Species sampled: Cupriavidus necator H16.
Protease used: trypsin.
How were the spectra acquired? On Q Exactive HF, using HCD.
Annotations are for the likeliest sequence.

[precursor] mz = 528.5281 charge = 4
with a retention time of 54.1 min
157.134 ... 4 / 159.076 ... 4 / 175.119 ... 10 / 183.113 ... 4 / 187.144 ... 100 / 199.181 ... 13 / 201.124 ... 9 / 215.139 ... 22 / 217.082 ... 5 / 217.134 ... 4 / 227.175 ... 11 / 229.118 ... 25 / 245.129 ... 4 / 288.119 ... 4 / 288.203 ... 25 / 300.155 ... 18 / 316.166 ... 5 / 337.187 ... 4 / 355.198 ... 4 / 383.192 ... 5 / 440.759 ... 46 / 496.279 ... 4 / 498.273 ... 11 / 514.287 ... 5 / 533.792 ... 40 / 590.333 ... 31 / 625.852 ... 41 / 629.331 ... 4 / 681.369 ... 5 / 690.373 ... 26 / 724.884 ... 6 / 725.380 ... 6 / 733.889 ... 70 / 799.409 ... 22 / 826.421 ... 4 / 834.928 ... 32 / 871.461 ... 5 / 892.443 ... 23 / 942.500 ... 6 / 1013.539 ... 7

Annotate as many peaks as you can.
[(175.119, "y1 +R"), (288.203, "y2 +I"), (440.759, "y7²⁺"), (498.273, "y8²⁺ +D"), (533.792, "y9²⁺ +A"), (590.333, "y10²⁺ +L"), (625.852, "y11²⁺ +A"), (690.373, "y12²⁺ +E"), (733.889, "y13²⁺ +S"), (799.409, "y14²⁺ +M"), (834.928, "y15²⁺ +A"), (892.443, "y16²⁺ +D"), (215.139, "b2 +TI"), (514.287, "b5 +LDA"), (681.369, "y12-H2O²⁺"), (724.884, "y13-H2O²⁺"), (725.380, "y13-NH3²⁺"), (826.421, "y15-NH3²⁺"), (496.279, "b5-H2O"), (187.144, "a2"), (199.181, "int(IL-CO)"), (201.124, "int(LD-CO)"), (217.082, "int(SE)"), (227.175, "int(IL)"), (229.118, "int(LD)"), (288.119, "int(SEA)"), (300.155, "int(LDA)")]

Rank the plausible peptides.
TILDAMSEALADGHRIEIR
Certainty: very high

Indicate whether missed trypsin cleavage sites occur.
The chain stayed uncut after R15, which makes 1.

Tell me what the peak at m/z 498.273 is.
Assignment for m/z 498.273: y8²⁺, i.e. the last 8 residues (DGHRIEIR), charge 2+.